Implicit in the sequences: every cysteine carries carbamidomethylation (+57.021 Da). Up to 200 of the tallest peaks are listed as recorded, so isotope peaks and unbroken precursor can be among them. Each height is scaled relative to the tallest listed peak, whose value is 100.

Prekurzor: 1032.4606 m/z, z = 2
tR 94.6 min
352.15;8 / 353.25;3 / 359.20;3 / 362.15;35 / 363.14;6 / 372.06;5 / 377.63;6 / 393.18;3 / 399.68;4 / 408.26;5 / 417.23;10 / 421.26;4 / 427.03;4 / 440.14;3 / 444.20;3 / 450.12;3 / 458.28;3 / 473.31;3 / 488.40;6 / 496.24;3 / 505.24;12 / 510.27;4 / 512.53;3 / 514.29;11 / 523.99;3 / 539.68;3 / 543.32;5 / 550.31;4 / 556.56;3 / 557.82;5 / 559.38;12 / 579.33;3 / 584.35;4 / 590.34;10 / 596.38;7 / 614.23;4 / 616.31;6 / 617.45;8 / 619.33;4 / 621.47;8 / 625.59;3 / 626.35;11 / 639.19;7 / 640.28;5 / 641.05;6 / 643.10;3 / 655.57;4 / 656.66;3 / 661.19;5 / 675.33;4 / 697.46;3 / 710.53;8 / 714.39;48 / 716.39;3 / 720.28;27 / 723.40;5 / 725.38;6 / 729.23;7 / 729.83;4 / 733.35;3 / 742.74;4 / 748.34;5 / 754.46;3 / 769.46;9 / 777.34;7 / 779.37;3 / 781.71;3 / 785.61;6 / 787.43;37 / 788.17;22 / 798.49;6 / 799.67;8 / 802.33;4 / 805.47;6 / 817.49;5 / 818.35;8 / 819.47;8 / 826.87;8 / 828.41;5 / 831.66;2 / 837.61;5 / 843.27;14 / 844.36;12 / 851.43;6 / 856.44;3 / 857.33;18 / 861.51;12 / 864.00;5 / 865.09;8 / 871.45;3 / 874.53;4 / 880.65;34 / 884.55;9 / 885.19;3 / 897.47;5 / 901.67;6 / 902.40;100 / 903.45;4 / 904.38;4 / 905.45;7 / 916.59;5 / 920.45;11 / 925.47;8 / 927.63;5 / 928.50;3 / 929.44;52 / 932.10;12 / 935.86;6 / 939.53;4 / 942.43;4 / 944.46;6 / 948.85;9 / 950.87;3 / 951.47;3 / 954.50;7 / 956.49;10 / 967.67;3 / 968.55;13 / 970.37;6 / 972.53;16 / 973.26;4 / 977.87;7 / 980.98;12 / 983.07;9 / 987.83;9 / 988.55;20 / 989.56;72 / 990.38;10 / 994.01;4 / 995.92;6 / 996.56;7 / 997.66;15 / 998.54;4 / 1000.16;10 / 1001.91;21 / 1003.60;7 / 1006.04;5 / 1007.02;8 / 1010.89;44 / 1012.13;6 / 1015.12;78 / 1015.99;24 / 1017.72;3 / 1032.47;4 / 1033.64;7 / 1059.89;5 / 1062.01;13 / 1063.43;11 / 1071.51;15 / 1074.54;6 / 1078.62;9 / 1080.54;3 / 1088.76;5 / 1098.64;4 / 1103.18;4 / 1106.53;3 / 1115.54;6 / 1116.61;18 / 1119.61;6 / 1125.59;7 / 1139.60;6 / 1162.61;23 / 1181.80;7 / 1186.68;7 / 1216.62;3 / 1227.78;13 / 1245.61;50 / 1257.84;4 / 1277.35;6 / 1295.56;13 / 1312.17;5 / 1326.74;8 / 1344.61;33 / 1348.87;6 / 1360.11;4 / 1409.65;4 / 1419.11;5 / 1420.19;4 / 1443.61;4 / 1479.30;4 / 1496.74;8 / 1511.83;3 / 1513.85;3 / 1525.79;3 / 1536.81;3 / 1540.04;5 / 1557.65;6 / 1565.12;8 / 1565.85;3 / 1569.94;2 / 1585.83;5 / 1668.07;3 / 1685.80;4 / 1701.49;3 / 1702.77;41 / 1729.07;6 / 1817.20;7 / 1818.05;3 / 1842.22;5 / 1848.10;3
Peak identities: y4 at 362.15, y4 isotope at 363.14, b3 at 393.18, b6 at 720.28, y8-H2O at 769.46, y8 at 787.43, b7-NH3 at 802.33, b7 at 819.47, y17++ at 865.09, y9 at 902.40, y9 isotope at 903.45, a8 at 920.45, y18++ at 929.44, b9 at 1063.43, y11 at 1116.61, b10 at 1162.61, y12 at 1245.61, y13 at 1344.61, b15-NH3 at 1685.80, b15 at 1702.77
Proposed peptides:
1) [+43.0058]-YEGNNVVEDVDPNDVGTGK: 90%
PTMs: carbamylation on the N-terminus
Molecular formula: C85H130N24O36
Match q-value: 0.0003
Protein: tRNA nuclease WapA (wapA, Q07833)
Protein positions: 1185-1203
Order not shown by the fragments: N4-V6, P12-V15, G16-K19

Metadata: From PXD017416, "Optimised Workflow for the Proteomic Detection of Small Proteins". In terms of species, the sample is from Bacillus subtilis subsp. subtilis str. 168. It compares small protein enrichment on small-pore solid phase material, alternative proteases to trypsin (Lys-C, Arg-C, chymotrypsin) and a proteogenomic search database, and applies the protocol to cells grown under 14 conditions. The sample: strain: 168 trp+; material: cells; extract: Lys-C digest; method: LTQ Orbitrap Elite, CID. Enzymatic digestion was performed using trypsin. Peptide fragmentation: CID. Fragment m/z values are accurate only to about 0.5.